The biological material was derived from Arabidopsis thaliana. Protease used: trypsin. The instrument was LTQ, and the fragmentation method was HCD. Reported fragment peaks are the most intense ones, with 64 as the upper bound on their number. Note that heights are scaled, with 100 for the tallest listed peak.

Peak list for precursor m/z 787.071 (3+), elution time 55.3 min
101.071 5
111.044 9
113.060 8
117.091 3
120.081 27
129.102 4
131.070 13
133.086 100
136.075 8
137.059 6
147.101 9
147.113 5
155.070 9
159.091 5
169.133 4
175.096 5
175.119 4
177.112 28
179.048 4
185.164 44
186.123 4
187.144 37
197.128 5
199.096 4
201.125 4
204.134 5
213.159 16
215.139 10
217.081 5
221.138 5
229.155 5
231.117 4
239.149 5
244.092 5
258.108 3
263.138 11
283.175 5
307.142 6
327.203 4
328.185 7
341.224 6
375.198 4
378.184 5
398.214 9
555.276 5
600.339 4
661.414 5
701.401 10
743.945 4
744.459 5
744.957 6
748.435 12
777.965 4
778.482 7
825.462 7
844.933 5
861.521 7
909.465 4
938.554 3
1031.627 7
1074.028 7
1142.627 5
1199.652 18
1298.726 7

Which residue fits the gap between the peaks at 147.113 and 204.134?
Between the peaks lies a gap of 57.021, matching glycine (G), for which the residue mass is 57.021.

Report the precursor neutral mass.
M = (m/z − 1.00728) × 3 = 2358.191 Da.

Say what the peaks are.
y_1 = 147.113, y_2 = 204.134, y_3 = 398.214, y_7 = 825.462, y_8 = 938.554, y_10 = 1142.627, y_11 = 1199.652, y_11(2+) = 600.339, y_12 = 1298.726, y_16(2+) = 844.933, y_21(2+) = 1074.028, b_2 = 213.159, b_3 = 328.185, y_1-H2O = 129.102, y_2-H2O = 186.123, a_2 = 185.164, internal-AGD = 244.092, immonium Q = 101.071, immonium F = 120.081

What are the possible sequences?
LVDTNGAGDAFVGGFLSQLVH(+57.02)GK, probable

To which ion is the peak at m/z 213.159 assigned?
Ion b_2 is the peak at m/z 213.159: the first 2 residues (LV), charge 1+.

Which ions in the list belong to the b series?
b2 and b3.

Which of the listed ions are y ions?
y1, y2, y3, y7, y8, y10, y11, y12, y16 and y21.